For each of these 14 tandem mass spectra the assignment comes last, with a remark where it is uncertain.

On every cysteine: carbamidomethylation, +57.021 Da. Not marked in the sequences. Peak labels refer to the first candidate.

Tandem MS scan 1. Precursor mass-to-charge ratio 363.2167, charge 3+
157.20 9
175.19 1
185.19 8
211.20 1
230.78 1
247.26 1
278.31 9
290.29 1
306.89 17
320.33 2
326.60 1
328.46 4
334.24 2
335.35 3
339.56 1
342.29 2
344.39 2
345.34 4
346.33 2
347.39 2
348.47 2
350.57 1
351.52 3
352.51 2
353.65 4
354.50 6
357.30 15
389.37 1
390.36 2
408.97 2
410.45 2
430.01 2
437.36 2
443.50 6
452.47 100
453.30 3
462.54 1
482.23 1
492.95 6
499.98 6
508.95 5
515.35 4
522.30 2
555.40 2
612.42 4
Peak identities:
  408.97 y_7++
  452.47 y_8++
  508.95 y_9++
  185.19 b_2
  157.20 a_2
Match: ALSLDKLAEK
Est. probability: 99%
Calculated monoisotopic mass: 1086.6285 Da; Mass error: -0.2 ppm

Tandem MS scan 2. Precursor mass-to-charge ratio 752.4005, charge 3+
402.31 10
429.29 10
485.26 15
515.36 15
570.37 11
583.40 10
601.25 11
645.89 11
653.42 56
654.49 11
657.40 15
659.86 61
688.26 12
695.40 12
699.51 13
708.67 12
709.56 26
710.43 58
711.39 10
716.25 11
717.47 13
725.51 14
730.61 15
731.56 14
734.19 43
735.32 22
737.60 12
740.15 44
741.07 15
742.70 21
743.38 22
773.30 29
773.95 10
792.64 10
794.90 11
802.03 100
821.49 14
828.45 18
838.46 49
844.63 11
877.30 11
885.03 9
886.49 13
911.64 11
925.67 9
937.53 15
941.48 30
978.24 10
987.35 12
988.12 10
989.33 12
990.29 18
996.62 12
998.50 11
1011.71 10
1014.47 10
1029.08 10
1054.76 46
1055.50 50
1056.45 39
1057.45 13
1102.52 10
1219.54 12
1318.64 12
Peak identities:
  485.26 y_4
  653.42 y_6
  710.43 y_7
  838.46 y_8
  937.53 y_9
  885.03 y_16++
  978.24 y_18++
  877.30 b_7
  1219.54 b_10
  1318.64 b_11
  659.86 b_11++
  709.56 b_12++
  773.30 b_13++
  802.03 b_14++
  998.50 b_18++
  1055.50 b_19++
  601.25 b_10-H2O++
  925.67 b_17-H2O++ or y_17-H2O++
  654.49 y_6 M+1
  711.39 y_7 M+1
Match: WNSVFDQLTQVVQGPAPQLK
Est. probability: 99%
Calculated monoisotopic mass: 2254.1746 Da; Mass error: +2.2 ppm

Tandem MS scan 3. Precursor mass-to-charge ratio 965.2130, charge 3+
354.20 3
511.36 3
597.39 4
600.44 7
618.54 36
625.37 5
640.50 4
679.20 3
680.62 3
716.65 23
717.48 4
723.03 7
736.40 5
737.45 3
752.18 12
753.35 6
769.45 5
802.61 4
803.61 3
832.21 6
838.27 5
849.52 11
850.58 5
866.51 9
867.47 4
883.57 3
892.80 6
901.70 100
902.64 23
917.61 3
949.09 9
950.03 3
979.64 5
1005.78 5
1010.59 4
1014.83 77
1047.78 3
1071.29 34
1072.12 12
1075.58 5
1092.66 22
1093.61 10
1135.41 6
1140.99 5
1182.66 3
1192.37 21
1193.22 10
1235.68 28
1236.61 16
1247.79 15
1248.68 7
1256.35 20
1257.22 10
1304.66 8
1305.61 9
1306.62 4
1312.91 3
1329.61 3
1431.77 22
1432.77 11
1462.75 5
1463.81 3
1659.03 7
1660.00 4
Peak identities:
  640.50 y_5
  769.45 y_6
  1010.59 y_8
  1235.68 y_10
  618.54 y_10++
  1431.77 y_12
  716.65 y_12++
  752.18 y_13++
  802.61 y_14++
  901.70 y_16++
  1014.83 y_18++
  1071.29 y_19++
  1135.41 y_20++
  1192.37 y_21++
  1256.35 y_22++
  1312.91 y_23++
  511.36 b_5
  625.37 b_6
  866.51 b_8
  979.64 b_9
  1092.66 b_10
  1462.75 b_14
  1659.03 b_16
  949.09 y_17-H2O++
  736.40 b_7-NH3
  849.52 b_8-NH3
  1075.58 b_10-NH3
  723.03 b_14-H2O++
  597.39 a_6
  737.45 b_7-NH3 M+1
  850.58 b_8-NH3 M+1
  867.47 b_8 M+1
  1093.61 b_10 M+1
  1236.61 y_10 M+1
  1432.77 y_12 M+1
  1463.81 b_14 M+1
  1660.00 b_16 M+1
Match: VGLIQNQIILPTTAPVPQQIESLHQR
Est. probability: 99%
Calculated monoisotopic mass: 2892.6185 Da; Mass error: -0.5 ppm

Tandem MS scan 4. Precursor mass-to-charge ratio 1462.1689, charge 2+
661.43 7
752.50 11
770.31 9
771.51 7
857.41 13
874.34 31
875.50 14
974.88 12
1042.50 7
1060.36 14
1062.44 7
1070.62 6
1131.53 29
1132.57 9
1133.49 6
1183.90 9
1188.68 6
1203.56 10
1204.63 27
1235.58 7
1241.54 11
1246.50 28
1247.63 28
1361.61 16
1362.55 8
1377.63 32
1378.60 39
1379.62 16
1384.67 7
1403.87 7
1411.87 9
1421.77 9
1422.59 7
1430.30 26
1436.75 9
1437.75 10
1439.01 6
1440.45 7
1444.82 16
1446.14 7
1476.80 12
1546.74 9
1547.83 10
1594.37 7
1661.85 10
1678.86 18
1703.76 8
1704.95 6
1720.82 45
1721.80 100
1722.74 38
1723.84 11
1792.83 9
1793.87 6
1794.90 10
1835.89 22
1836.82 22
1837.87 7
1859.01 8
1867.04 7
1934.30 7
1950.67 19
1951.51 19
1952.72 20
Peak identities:
  874.34 y_9
  1060.36 y_10
  1131.53 y_11
  1246.50 y_12
  1377.63 y_13
  1476.80 y_14
  1720.82 y_16
  1835.89 y_17
  1203.56 b_12
  1546.74 b_15
  1792.83 b_17
  1042.50 y_10-H2O
  1703.76 y_16-NH3
  770.31 b_8-H2O
  1070.62 b_11-H2O
  857.41 b_9-H2O or y_9-NH3
  1132.57 y_11 M+1
  1247.63 y_12 M+1
  1547.83 b_15 M+1
  1704.95 y_16-NH3 M+1
  1793.87 b_17 M+1
  1836.82 y_17 M+1
Match: GVSSIACISVNDPFVMDAWGENQGANGK
Est. probability: 90%
Calculated monoisotopic mass: 2922.3276 Da; Mass error: -1.5 ppm; Protein: Peroxiredoxin-5 (CGI_10027917, K1R7F8)

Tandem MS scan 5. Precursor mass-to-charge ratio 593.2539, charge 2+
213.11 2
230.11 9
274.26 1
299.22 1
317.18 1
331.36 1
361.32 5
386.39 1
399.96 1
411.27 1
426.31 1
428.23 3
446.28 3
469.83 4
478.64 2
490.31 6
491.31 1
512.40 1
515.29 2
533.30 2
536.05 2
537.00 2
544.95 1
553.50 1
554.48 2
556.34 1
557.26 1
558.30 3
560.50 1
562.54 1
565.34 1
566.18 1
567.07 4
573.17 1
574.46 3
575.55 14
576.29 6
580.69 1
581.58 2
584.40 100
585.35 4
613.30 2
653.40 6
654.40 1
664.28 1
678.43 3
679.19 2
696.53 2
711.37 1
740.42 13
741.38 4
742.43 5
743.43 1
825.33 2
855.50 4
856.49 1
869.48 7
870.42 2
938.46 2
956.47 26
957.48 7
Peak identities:
  361.32 y_3
  490.31 y_4
  653.40 y_5
  740.42 y_6
  869.48 y_7
  956.47 y_8
  230.11 b_2
  446.28 b_4
  533.30 b_5
  938.46 y_8-H2O
  428.23 b_4-H2O
  678.43 b_6-H2O
  584.40 parent-H2O++
  491.31 y_4 M+1
  654.40 y_5 M+1
  741.38 y_6 M+1
  870.42 y_7 M+1
  957.48 y_8 M+1
Match: NDSESYESVR
Est. probability: 99%
Calculated monoisotopic mass: 1184.4946 Da; Mass error: -1.1 ppm; Protein: Solute carrier family 13 member 3 (A0A8W8KA96)

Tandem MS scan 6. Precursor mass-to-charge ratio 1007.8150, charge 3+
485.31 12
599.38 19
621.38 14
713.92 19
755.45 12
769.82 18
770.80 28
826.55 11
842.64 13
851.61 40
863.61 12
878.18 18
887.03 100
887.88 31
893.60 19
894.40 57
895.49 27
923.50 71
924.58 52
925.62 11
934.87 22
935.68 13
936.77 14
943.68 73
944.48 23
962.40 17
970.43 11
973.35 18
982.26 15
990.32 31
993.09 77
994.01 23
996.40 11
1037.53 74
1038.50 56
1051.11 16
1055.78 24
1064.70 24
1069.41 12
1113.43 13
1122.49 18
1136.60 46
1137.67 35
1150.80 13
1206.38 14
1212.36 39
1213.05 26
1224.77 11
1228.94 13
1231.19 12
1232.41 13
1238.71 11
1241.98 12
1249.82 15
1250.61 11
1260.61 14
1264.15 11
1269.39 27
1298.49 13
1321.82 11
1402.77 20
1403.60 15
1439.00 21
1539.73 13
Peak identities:
  599.38 y_5
  755.45 y_7
  826.55 y_8
  923.50 y_9
  1037.53 y_10
  1136.60 y_11
  1249.82 y_12
  485.31 b_5
  769.82 b_15++
  851.61 b_16++
  887.03 b_17++
  943.68 b_18++
  993.09 b_19++
  1212.36 b_24++
  1402.77 b_27++
  1269.39 y_24++ or a_12
  924.58 y_9 M+1
  1038.50 y_10 M+1
  1137.67 y_11 M+1
Match: NAEAVGDSCM(ox)M(ox)VGALYALVNPAGVYFAAK
Est. probability: 90%
Calculated monoisotopic mass: 3020.4082 Da; Mass error: +5.0 ppm

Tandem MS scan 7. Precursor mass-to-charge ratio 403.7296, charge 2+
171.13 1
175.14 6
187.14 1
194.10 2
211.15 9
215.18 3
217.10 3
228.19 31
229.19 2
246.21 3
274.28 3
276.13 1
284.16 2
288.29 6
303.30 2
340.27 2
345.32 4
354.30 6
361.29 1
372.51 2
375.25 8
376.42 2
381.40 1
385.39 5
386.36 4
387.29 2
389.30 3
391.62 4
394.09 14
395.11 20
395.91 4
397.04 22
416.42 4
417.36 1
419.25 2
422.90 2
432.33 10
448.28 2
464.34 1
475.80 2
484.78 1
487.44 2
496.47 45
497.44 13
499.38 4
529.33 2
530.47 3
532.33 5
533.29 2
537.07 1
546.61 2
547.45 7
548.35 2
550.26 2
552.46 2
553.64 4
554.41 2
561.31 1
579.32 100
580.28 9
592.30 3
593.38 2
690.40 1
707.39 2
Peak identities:
  175.14 y_1
  246.21 y_2
  345.32 y_3
  432.33 y_4
  579.32 y_5
  228.19 b_2
  375.25 b_3
  211.15 b_2-NH3
  395.11 parent-H2O++
  376.42 b_3 M+1
  580.28 y_5 M+1
Match: VQFSVAR
Est. probability: 99%
Calculated monoisotopic mass: 805.4446 Da; Mass error: +0.0 ppm

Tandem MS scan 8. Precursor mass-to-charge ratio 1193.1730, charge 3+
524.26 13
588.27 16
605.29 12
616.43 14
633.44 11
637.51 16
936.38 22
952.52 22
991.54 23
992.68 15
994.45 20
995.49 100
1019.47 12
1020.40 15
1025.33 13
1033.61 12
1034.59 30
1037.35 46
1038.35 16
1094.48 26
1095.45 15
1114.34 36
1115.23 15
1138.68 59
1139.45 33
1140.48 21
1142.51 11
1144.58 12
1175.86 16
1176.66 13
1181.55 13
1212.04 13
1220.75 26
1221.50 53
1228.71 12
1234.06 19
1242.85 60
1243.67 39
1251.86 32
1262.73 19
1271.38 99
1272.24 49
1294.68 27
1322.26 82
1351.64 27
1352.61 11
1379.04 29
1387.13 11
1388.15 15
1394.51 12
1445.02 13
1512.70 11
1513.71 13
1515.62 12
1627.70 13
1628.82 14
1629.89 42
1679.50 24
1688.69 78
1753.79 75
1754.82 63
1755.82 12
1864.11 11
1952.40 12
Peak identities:
  991.54 y_10
  1138.68 y_11
  1251.86 y_12
  1512.70 y_14
  1627.70 y_15
  1114.34 y_20++
  1242.85 y_22++
  1271.38 y_23++
  936.38 b_8
  1037.35 b_9
  1094.48 b_10
  1351.64 b_12
  1033.61 b_18++
  1220.75 b_21++
  616.43 y_6-H2O
  1019.47 b_9-H2O
  992.68 y_10 M+1
  1038.35 b_9 M+1
  1095.45 b_10 M+1
  1352.61 b_12 M+1
  1513.71 y_14 M+1
  1628.82 y_15 M+1
Match: MEGPTCM(ox)ITGPCCPNDIDFNIFGQDGTTEVGK
Est. probability: 50%
Next best: M(ox)EGPTCMITGPCCPNDIDFNIFGQDGTTEVGK 35%

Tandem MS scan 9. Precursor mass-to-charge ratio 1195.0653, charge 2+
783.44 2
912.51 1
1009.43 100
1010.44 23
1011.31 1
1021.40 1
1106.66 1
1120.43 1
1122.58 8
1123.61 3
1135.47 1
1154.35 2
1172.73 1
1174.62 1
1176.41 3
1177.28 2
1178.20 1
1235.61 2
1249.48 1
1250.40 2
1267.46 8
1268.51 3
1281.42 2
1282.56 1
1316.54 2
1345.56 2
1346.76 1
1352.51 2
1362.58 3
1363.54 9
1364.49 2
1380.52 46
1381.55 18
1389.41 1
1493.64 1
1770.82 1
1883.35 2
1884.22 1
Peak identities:
  1009.43 y_8
  1122.58 y_9
  1154.35 b_9
  1267.46 b_10
  1380.52 b_11
  1249.48 b_10-H2O
  1362.58 b_11-H2O
  1363.54 b_11-NH3
  1010.44 y_8 M+1
  1123.61 y_9 M+1
  1268.51 b_10 M+1
  1364.49 b_11-NH3 M+1
  1381.55 b_11 M+1
Match: VFIM(ox)DNCEELIPEYLNFAR
Est. probability: 90%
Calculated monoisotopic mass: 2388.1130 Da; Mass error: +1.3 ppm

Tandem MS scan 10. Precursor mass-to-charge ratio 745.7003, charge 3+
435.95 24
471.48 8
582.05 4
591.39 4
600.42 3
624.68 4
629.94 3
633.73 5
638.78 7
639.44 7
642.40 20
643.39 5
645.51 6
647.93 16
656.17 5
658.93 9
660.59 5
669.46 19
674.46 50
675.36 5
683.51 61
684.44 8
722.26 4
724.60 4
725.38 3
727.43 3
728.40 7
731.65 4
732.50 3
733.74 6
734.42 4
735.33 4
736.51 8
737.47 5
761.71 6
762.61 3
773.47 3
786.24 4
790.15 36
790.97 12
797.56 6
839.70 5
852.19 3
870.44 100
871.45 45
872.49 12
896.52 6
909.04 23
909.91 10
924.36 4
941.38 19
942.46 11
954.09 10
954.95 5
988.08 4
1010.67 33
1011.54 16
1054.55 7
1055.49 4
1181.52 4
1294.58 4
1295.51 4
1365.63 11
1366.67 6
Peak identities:
  642.40 y_6
  773.47 y_7
  870.44 y_8
  435.95 y_8++
  941.38 y_9
  471.48 y_9++
  1054.55 y_10
  1010.67 y_19++
  1181.52 b_11
  591.39 b_11++
  1294.58 b_12
  647.93 b_12++
  1365.63 b_13
  683.51 b_13++
  797.56 b_15++
  674.46 b_13-H2O++
  643.39 y_6 M+1
  871.45 y_8 M+1
  942.46 y_9 M+1
  1055.49 y_10 M+1
  1295.51 b_12 M+1
  1366.67 b_13 M+1
Match: SKDESGFSEDVLAPMPGVIEK
Est. probability: 90%
Calculated monoisotopic mass: 2234.0777 Da; Mass error: +0.6 ppm

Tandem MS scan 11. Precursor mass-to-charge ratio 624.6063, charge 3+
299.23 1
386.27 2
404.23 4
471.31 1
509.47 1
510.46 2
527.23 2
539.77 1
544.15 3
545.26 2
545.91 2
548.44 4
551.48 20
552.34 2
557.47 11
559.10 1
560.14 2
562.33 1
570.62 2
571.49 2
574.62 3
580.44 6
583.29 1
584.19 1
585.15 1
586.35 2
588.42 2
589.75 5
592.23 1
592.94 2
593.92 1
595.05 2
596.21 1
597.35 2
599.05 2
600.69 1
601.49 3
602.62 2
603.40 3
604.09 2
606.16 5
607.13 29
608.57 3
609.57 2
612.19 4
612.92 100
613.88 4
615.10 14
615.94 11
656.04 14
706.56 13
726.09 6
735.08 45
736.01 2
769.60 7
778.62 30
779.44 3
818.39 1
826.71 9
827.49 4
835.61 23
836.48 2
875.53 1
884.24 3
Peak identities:
  548.44 y_10++
  656.04 y_12++
  706.56 y_13++
  735.08 y_14++
  778.62 y_15++
  835.61 y_16++
  557.47 y_16+++
  404.23 b_4
  551.48 y_16-H2O+++
  544.15 b_6-H2O
  826.71 y_16-H2O++ or y_16-NH3++
Match: DSNSGTSQSTAMSDEKAR
Est. probability: 90%
Calculated monoisotopic mass: 1870.7963 Da; Mass error: +0.4 ppm

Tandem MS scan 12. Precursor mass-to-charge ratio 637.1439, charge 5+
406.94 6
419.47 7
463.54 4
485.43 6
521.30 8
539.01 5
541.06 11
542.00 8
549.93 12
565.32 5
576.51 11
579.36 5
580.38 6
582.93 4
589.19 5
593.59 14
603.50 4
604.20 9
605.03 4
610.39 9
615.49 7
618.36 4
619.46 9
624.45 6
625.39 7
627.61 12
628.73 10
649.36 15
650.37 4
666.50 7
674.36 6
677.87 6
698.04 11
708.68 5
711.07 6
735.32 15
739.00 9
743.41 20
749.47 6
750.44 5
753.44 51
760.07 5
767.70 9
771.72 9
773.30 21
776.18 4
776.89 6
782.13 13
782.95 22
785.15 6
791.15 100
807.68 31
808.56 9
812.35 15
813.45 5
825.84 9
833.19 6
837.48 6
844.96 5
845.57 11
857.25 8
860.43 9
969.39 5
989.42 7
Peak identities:
  521.30 y_4
  649.36 y_5
  812.35 y_6
  576.51 y_9++
  579.36 b_5
  837.48 b_7
  753.44 b_19+++
  791.15 b_20+++
  650.37 y_5 M+1
  813.45 y_6 M+1
Match: VIRPLEEPVQFNHKPFVPELYQCTLK
Est. probability: 99%
Calculated monoisotopic mass: 3180.6794 Da; Mass error: +1.2 ppm

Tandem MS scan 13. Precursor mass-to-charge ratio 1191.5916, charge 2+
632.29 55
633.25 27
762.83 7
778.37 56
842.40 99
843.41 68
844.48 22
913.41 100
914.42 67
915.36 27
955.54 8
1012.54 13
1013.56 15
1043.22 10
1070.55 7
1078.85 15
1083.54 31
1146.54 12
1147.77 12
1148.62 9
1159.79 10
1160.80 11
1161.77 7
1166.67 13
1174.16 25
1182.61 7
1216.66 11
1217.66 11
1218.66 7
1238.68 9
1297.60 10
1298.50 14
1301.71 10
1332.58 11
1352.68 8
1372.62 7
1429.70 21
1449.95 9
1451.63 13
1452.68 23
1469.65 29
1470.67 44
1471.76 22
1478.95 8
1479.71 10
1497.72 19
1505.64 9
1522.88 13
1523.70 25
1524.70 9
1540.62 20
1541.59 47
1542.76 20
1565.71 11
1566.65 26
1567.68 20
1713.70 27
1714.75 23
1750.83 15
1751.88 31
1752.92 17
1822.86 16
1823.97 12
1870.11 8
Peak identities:
  632.29 y_5
  842.40 y_7
  913.41 y_8
  1012.54 y_9
  1216.66 y_11
  1565.71 y_14
  1043.22 y_19++
  1469.65 b_14
  1540.62 b_15
  1750.83 b_17
  1352.68 b_13-H2O
  1451.63 b_14-H2O
  1182.61 parent-H2O++
  633.25 y_5 M+1
  843.41 y_7 M+1
  914.42 y_8 M+1
Match: LIATDGVFSM(ox)DGFVAPLPDICK
Est. probability: 90%
Calculated monoisotopic mass: 2381.1647 Da; Mass error: +1.7 ppm

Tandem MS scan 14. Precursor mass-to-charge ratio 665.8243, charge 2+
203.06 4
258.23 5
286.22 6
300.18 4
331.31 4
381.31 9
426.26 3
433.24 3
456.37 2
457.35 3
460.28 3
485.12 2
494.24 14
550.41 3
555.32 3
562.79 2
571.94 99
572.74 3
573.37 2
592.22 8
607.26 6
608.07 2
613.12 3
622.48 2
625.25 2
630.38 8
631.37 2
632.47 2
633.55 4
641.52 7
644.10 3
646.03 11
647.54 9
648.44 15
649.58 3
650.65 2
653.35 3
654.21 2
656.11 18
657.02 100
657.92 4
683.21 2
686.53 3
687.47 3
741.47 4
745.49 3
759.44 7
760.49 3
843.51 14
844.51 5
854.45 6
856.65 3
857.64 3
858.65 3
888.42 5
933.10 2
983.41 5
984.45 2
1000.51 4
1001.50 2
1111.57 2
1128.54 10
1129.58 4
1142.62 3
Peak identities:
  203.06 y_2
  331.31 y_3
  460.28 y_4
  573.37 y_5
  630.38 y_6
  759.44 y_7
  888.42 y_8
  1000.51 b_9
  1128.54 b_10
  426.26 b_4-NH3
  854.45 b_8-NH3
  983.41 b_9-NH3
  1111.57 b_10-NH3
  843.51 a_8
  657.02 parent-H2O++
  631.37 y_6 M+1
  760.49 y_7 M+1
  1129.58 b_10 M+1
Match: QSNLEEGLEKPS
Est. probability: 90%
Calculated monoisotopic mass: 1329.6412 Da; Mass error: -5.4 ppm

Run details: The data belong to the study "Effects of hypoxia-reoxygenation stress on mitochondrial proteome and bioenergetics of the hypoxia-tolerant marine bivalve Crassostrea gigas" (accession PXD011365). In terms of species, the sample is from Magallana gigas. Protein digestion was performed with trypsin. MS2 resolution: low (0.5 m/z tolerance).